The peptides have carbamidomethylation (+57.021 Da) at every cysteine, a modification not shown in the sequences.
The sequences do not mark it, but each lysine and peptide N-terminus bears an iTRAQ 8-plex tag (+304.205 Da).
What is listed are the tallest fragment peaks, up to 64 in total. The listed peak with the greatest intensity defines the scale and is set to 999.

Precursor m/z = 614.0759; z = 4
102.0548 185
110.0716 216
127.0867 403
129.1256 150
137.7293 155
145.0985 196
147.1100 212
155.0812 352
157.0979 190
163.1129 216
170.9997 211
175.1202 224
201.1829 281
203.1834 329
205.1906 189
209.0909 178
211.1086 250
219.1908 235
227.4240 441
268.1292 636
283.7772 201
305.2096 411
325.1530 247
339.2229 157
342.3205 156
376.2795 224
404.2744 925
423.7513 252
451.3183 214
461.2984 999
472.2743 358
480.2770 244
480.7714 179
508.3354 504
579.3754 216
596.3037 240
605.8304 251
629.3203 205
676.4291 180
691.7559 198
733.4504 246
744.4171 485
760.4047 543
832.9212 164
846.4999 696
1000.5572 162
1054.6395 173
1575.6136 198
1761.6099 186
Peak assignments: 451.3183 = y(1) +K, 508.3354 = y(2) +G, 579.3754 = y(3) +A, 676.4291 = y(4) +P, 733.4504 = y(5) +G, 846.4999 = y(6) +P[Oxidation], 423.7513 = y(6)^2, 472.2743 = y(7)^2 +P, 1000.5572 = y(8) +G, 605.8304 = y(10)^2 +PP[Oxidation], 404.2744 = b(1) +V, 461.2984 = b(2) +G, 744.4171 = b(5) +P[Oxidation]P[Oxidation]G, 376.2795 = a(1), 268.1292 = GPP[Oxidation] internal, 305.2096 = intact tag
Putative peptide: VGP[Oxidation]P[Oxidation]GP[Oxidation]SGNAGPP[Oxidation]GPP[Oxidation]GPAGK
P(correct): 0.40
Also possible: VGP[Oxidation]P[Oxidation]GPSGNAGP[Oxidation]P[Oxidation]GPP[Oxidation]GPAGK (confidence 0.25); VGP[Oxidation]P[Oxidation]GPSGNAGPP[Oxidation]GP[Oxidation]P[Oxidation]GPAGK (confidence 0.05)
The doubt is over which residue is modified.
Precursor neutral mass: 2452.274 Da

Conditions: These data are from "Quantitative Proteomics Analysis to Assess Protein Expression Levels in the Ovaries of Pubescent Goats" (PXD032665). The specimen is from Capra hircus. Recorded for this sample: strain: Anhui white goat; material: ovary; itraq mix: prepubertal and pubertal ovaries. Protease for the digest: trypsin. MS used: Q Exactive HF.